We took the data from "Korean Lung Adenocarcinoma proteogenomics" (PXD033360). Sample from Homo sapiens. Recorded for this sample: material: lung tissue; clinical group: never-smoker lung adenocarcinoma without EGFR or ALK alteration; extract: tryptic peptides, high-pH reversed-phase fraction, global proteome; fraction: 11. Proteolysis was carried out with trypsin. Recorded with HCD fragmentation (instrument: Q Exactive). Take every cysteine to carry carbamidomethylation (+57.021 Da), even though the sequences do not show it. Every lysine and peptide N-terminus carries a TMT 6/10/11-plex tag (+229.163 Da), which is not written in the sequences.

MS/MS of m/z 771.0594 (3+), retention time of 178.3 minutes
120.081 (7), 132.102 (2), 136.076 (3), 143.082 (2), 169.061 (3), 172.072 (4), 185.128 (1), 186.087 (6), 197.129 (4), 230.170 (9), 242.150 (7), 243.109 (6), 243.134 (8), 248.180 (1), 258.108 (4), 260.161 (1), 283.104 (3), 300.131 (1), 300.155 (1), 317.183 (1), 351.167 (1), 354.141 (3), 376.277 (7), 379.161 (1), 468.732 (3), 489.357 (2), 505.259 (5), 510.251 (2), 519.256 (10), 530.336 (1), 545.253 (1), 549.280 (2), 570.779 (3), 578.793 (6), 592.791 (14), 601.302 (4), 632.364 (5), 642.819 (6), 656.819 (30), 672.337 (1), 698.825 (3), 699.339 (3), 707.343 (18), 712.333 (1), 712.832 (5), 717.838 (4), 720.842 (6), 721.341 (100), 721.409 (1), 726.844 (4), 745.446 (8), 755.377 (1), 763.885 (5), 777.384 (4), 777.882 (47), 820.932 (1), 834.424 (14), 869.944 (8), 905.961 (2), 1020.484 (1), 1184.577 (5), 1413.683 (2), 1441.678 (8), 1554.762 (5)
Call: RCFENTFQELIAAANGQL
Est. probability: 99%
Mods: only the fixed ones | Calculated mass: 2310.1630 Da | Taxon: Homo sapiens
Matched peaks: b9^2+ 721.341, b10^2+ 777.882, b8^2+ 656.819, b11^2+ 834.424, b7^2+ 592.791, b6^2+ 519.256, tag ion 230.170, b12^2+ 869.944, y2-NH3 243.134, b9 1441.678, imm F 120.081, y2-H2O 242.150, internal-ANG 243.109, internal-AN 186.087, b7 1184.577, b9-NH3^2+ 712.832, b10 1554.762, internal-NG 172.072, internal-QE 258.108, b5^2+ 468.732, b6-H2O^2+ 510.251, internal-AA 143.082, a9 1413.683, y1 132.102, y3-NH3 300.155, b9-H2O^2+ 712.333, internal-IA 185.128, y2 260.161, y3 317.183, internal-NGQ 300.131, b6-NH3 1020.484